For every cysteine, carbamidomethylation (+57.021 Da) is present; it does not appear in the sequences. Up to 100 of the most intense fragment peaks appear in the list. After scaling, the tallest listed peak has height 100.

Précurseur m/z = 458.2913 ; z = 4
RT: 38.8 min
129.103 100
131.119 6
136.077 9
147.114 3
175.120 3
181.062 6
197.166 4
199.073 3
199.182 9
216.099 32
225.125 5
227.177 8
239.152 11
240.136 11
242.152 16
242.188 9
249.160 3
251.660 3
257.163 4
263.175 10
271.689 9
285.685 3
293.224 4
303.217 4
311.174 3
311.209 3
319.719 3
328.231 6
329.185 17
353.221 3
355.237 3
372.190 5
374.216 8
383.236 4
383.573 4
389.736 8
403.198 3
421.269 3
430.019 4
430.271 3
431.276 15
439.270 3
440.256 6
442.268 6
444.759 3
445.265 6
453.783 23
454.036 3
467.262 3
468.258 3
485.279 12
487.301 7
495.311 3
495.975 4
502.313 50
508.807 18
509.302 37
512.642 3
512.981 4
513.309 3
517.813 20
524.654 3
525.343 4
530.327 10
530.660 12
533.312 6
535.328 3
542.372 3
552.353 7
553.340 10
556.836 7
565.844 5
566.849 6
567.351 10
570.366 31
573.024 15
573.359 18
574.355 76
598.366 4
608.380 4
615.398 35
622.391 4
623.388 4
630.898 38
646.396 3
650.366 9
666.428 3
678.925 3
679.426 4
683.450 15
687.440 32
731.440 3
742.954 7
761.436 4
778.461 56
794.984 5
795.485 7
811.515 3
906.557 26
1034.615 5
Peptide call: LKSQLLLQKYIAQRK
Assignment confidence: high
PTMs: none
Chemical formula: C84H148N24O21
Explained intensity: 79%
Cleavages seen: 13 of 14
Source protein: Myosin light chain kinase 3 (MYLK3, Q32MK0)
Species: Homo sapiens
Measured neutral mass: 1829.136 Da
Order not shown by the fragments: S3-Q4
Fragment matches: 129.103: y1-H2O, 136.077: imm. Y, 147.114: y1, 199.182: internal-LL-CO, 216.099: internal-SQ, 227.177: internal-LL, 242.152: internal-QL, 242.188: b2, 251.660: y4^2+, 257.163: internal-QK, 285.685: b5^2+, 303.217: y2, 311.174: internal-SQL-H2O, 311.209: b3-H2O, 329.185: internal-SQL, 355.237: internal-QLL, 383.236: y9^3+, 383.573: y9^3+ iso1, 389.736: y6^2+, 430.019: y14^4+, 430.271: y14^4+ iso1, 431.276: y3, 439.270: b4-H2O, 440.256: b4-NH3, 442.268: internal-SQLL, 445.265: y7-NH3^2+, 453.783: y7^2+, 454.036: precursor-NH3^4+, 502.313: y4, 509.302: y8-NH3^2+, 517.813: y8^2+, 530.327: y13^3+, 530.660: y13^3+ iso1, 533.312: internal-LQKY, 542.372: a5, 552.353: b5-H2O, 553.340: b5-NH3, 565.844: y9-NH3^2+, 570.366: b5, 573.024: y14^3+, 573.359: y14^3+ iso1, 574.355: y9^2+, 598.366: y5-NH3, 608.380: b10^2+, 615.398: y5, 630.898: y10^2+, 666.428: b6-NH3, 678.925: y11-NH3^2+, 679.426: y11-NH3^2+ iso1, 683.450: b6, 687.440: y11^2+, 742.954: y12-NH3^2+, 761.436: y6-NH3, 778.461: y6, 794.984: y13^2+, 795.485: y13^2+ iso1, 906.557: y7, 1034.615: y8

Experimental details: The specimen is from Homo sapiens. The enzyme used for digestion was trypsin. Method used for fragmentation: HCD.